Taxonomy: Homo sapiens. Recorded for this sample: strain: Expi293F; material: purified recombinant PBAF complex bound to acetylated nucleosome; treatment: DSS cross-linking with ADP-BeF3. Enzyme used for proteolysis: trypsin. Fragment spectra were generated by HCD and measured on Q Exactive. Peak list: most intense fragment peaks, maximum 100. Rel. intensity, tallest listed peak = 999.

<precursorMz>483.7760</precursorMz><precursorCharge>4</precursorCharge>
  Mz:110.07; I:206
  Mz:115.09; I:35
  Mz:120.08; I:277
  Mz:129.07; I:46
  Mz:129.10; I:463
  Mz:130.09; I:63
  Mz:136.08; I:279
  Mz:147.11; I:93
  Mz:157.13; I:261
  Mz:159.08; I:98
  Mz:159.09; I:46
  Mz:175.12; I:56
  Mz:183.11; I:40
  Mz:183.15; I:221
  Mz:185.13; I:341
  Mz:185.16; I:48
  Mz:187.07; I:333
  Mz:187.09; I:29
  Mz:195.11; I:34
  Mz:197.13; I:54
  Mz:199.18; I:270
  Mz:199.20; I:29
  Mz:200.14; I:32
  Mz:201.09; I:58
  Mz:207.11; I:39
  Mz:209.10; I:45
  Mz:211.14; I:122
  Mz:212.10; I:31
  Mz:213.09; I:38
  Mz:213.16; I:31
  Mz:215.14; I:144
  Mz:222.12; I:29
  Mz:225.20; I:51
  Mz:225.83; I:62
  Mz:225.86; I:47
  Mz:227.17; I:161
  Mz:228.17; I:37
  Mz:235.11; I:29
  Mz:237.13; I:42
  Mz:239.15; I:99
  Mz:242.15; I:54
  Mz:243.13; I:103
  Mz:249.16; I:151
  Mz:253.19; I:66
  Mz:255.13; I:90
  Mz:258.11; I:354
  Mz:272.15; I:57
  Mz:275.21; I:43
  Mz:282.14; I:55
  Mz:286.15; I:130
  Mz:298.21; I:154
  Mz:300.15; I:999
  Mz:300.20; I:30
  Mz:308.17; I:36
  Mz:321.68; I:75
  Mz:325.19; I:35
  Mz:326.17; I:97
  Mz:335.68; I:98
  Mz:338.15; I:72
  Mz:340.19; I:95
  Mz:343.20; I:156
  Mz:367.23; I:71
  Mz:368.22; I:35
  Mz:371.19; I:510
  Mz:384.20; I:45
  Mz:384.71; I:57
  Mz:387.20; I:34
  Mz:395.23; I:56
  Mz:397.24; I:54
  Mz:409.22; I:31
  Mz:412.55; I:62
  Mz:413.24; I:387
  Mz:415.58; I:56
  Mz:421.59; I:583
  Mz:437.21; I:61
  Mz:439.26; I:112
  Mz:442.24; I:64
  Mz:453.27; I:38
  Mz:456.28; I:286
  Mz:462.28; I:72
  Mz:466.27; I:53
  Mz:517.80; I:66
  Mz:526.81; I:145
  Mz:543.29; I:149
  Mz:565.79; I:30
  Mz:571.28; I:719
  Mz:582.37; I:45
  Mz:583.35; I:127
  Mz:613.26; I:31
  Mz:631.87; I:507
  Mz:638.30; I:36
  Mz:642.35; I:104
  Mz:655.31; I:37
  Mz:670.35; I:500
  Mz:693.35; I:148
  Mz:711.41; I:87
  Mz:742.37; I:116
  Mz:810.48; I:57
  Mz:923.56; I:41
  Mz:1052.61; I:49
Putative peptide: VRE[+57.0215]EVPLELVEAHVKK, long shot or [+57.0215]-VREEVPLELVEAHVKK, long shot or VREE[+57.0215]VPLELVEAHVKK, long shot
Peaks accounted for, taking the likeliest candidate: 110.07 immonium H; 120.08 b2-NH3^2+; 129.10 y1-H2O; 130.09 y1-NH3; 147.11 y1; 239.15 b2-NH3; 275.21 y2; 282.14 internal VEA-H2O; 286.15 b4^2+; 300.15 internal VEA; 308.17 internal AHV; 335.68 b5^2+; 338.15 internal EAH; 340.19 internal PLE; 384.20 b6^2+; 413.24 internal LVEA; 421.59 y11^3+; 437.21 internal VEAH; 439.26 internal EVPL; 442.24 b3; 453.27 internal PLEL; 462.28 y8^2+; 517.80 y9-H2O^2+; 526.81 y9^2+; 543.29 a4; 571.28 b4; 582.37 y5; 583.35 y10^2+; 631.87 y11^2+; 642.35 a5; 670.35 b5; 711.41 y6; 810.48 y7; 923.56 y8; 1052.61 y9